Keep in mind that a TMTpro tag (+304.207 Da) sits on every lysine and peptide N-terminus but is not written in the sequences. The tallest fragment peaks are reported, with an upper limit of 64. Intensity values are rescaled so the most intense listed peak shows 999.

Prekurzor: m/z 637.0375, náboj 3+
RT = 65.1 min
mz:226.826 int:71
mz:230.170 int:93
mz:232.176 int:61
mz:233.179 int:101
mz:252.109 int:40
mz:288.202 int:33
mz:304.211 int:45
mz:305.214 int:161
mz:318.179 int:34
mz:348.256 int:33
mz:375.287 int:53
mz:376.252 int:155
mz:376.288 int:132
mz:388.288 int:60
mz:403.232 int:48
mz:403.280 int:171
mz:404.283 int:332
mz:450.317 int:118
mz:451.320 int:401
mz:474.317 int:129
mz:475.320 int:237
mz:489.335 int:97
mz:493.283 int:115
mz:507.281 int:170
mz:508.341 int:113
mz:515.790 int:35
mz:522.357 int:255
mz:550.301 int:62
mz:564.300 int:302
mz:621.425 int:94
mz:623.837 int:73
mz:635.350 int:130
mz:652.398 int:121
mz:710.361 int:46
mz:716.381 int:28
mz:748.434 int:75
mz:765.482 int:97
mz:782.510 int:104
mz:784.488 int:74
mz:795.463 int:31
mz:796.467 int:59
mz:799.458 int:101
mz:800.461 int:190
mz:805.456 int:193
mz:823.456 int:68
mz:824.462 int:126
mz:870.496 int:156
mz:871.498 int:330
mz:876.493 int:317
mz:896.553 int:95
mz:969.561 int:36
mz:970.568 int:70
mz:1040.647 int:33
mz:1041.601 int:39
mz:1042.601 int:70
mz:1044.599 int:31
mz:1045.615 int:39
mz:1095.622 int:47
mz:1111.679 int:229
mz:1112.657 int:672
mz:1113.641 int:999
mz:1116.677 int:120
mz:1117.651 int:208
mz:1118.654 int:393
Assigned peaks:
451.32	y1 +K
522.36	y2 +A
782.51	y4 +FI
896.55	y5 +N
376.25	b1 +A
635.35	b3 +MQ
748.43	b4 +L
805.46	b5 +G
876.49	b6 +A
507.28	b7++ +H
564.30	b8++ +N
765.48	y4-NH3
348.26	a1
305.21	tag ion
Possible peptides: {"AMQLGAHNFIAK": "99%"}
Chemical formula: C74[13C]14H143N19[15N]4O21S | Calculated mass: 1908.0901 Da | Matched intensity: 27% | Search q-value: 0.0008 | Source protein: Conserved two-component system, regulatory protein (Bd3366, Q6MI14) | Position in protein: 92-103 | Order taken from the database: M2-Q3, F9-I10

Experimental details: Proteins were proteolysed with trypsin. Source instrument: Orbitrap Fusion Lumos.